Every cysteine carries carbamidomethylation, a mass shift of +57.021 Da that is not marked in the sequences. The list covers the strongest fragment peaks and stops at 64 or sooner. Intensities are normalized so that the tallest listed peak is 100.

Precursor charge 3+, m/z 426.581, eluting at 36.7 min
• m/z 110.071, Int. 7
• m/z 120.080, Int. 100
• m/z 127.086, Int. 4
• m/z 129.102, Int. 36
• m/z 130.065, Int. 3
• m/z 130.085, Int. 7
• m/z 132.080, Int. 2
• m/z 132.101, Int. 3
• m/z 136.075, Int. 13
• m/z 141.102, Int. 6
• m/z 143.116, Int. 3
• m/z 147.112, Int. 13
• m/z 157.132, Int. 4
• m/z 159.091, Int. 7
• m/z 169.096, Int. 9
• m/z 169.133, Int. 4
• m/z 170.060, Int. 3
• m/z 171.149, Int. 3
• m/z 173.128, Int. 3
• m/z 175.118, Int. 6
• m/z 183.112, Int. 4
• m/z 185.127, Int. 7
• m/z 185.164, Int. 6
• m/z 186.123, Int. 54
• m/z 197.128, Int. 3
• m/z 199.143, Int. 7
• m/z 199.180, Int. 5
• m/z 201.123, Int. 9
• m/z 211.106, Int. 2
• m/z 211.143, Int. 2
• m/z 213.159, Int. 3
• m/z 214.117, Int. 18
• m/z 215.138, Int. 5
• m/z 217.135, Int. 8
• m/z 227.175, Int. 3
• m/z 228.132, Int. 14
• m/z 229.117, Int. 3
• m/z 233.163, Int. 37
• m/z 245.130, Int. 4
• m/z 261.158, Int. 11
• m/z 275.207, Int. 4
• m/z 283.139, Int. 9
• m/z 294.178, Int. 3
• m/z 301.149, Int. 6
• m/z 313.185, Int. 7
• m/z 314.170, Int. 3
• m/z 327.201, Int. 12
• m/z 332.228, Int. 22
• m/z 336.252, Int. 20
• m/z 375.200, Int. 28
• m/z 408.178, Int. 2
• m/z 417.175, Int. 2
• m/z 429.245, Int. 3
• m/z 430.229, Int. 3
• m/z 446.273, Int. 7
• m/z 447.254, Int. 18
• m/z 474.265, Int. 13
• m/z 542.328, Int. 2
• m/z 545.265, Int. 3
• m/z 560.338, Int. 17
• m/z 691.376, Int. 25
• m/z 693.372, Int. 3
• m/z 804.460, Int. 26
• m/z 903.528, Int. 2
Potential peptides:
1) FINVIMLDGKK - secure, 99%
Mods: none
Monoisotopic mass: 1276.7213 Da
Matched intensity: 76%
Bonds covered: 9 of 10
Observed mass: 1276.721 Da
Assigned peaks:
120.080 → imm. F
186.123 → int GK
233.163 → a2
129.102 → y1-H2O
375.200 → b3
804.460 → y7
691.376 → y6
332.228 → y3
447.254 → y4
214.117 → int NV
560.338 → y5
228.132 → int IN
474.265 → b4
147.112 → y1
327.201 → int INV
261.158 → b2
201.123 → int LD-CO
217.135 → int IM-CO
446.273 → a4
130.085 → y1-NH3
185.164 → int VI-CO
301.149 → int DGK
275.207 → y2
245.130 → int IM
213.159 → int VI
429.245 → y4-H2O
430.229 → y4-NH3
229.117 → int LD
903.528 → y8
542.328 → y5-H2O
417.175 → int MLDG

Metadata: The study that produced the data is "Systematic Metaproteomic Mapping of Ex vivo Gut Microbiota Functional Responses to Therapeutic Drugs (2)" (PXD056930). Conditions of this sample: organism: human gut metagenome; material: feces (ex vivo cultured gut microbiota). The digesting enzyme was trypsin. MS/MS on Orbitrap Exploris 480, fragmentation by HCD.